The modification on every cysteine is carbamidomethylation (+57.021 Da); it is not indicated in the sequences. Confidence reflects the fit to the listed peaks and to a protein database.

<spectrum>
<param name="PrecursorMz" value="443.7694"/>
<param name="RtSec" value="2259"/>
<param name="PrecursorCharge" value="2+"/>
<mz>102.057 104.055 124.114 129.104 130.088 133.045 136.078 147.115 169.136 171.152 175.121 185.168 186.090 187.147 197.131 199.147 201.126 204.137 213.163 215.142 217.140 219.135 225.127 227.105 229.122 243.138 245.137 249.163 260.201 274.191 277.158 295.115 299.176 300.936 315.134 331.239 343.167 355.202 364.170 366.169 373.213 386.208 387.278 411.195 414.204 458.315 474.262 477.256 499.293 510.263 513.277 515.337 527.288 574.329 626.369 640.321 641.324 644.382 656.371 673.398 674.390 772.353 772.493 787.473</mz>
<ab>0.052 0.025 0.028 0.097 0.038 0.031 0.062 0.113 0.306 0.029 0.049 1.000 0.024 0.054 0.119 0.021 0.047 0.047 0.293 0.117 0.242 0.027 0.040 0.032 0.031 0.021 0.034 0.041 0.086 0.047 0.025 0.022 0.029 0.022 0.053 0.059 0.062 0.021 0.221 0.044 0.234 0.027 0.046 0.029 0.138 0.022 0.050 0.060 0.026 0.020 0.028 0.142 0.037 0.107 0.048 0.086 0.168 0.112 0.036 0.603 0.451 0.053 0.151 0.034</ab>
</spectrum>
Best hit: VISLTPEK, 85%
Elemental formula: C40H71N9O13
Backbone bonds with an ion: 4 of 7
Protein match: Zinc metalloprotease (rseP, A0AAW8RCF9)
Location: 266-273
Stretches of unproven order: V1-I2, S3-L4, P6-E7
Peak annotations: [(185.17, "a2"), (213.16, "b2"), (373.21, "y3"), (147.12, "y1"), (474.26, "y4"), (130.09, "y1-NH3"), (656.37, "y6-H2O"), (229.12, "y4-NH3²⁺"), (355.20, "y3-H2O")]

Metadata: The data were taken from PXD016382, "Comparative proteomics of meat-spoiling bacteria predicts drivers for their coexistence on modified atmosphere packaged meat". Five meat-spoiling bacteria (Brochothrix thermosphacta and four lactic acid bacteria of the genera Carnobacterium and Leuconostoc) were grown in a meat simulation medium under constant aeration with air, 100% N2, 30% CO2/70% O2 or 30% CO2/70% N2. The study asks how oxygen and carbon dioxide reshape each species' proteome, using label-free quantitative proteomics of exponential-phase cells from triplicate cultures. Experimental condition: material: bacterial cells; medium: meat simulation medium; time: exponential growth phase. Protease used: trypsin. Recorded with HCD fragmentation (instrument: Q Exactive HF-X).